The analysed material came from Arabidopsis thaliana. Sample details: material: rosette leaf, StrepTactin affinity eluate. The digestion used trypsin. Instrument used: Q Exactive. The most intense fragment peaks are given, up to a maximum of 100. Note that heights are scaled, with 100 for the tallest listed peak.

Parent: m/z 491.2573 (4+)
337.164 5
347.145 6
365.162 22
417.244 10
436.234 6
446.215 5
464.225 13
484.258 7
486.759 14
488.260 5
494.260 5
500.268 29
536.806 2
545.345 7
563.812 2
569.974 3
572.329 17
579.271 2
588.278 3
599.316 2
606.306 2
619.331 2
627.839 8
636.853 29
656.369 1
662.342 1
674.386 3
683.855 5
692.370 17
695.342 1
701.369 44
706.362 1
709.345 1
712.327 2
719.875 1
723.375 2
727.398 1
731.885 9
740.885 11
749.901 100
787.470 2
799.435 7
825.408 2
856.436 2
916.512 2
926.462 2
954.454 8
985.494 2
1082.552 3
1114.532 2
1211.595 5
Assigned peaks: 337.164 [a3]; 347.145 [b3-H2O]; 365.162 [b3]; 417.244 [y3]; 436.234 [a4]; 446.215 [b4-H2O]; 464.225 [b4]; 486.759 [precursor-H2O 4+]; 500.268 [y12 3+]; 536.806 [y8 2+]; 545.345 [y4]; 563.812 [y9-NH3 2+]; 572.329 [y9 2+]; 579.271 [b10-H2O 2+]; 588.278 [b10 2+]; 627.839 [y10-H2O 2+]; 636.853 [y10 2+]; 656.369 [y5-H2O]; 674.386 [y5]; 692.370 [y11-H2O 2+]; 701.369 [y11 2+]; 709.345 [b12 2+]; 712.327 [int. PEEARE]; 740.885 [y12-H2O 2+]; 749.901 [y12 2+]; 787.470 [y6]; 799.435 [y13 2+]; 916.512 [y7]
Best hit: (+27.99)-HAQVPEEARELEKELR
Conf.: 85%
Alternatives: n/a
Modified residues: formylation on the N-terminus | Elemental formula: C83H136N26O29 | Monoisotopic mass: 1960.9967 Da | Bonds covered: 11 of 15 | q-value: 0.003 | Taxon: Arabidopsis thaliana | Measured neutral mass: 1961.000 Da | Residues the ladder does not order: H1-Q3, E14-R16